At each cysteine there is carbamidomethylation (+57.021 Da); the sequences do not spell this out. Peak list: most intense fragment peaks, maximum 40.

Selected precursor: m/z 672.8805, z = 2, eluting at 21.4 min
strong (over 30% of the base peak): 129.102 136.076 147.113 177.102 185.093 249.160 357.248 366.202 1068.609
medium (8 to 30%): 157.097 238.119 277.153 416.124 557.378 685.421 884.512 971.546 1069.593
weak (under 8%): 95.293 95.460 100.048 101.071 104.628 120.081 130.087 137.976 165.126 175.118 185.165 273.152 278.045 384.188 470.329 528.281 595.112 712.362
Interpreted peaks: 147.113 is y1 +K; 357.248 is y3 +PL; 470.329 is y4 +L; 685.421 is y6 +SQ; 884.512 is y8 +AQ; 971.546 is y9 +S; 1068.609 is y10 +P; 277.153 is b2 +YL; 129.102 is y1-18; 130.087 is y1-17; 249.160 is a2; 157.097 is int. PS-28; 185.093 is int. PS; 384.188 is int. PSAQ; 101.071 is Imm-Q; 136.076 is Imm-Y
Peptide: YLPSAQSQLPLK (confidence 99%)
Mods: none | Precursor error: +1.1 ppm | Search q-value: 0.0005 | Neutral mass: 1343.746 Da

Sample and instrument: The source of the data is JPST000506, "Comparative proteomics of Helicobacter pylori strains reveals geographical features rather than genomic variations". Sample details: organism: Helicobacter pylori. The protease used was trypsin.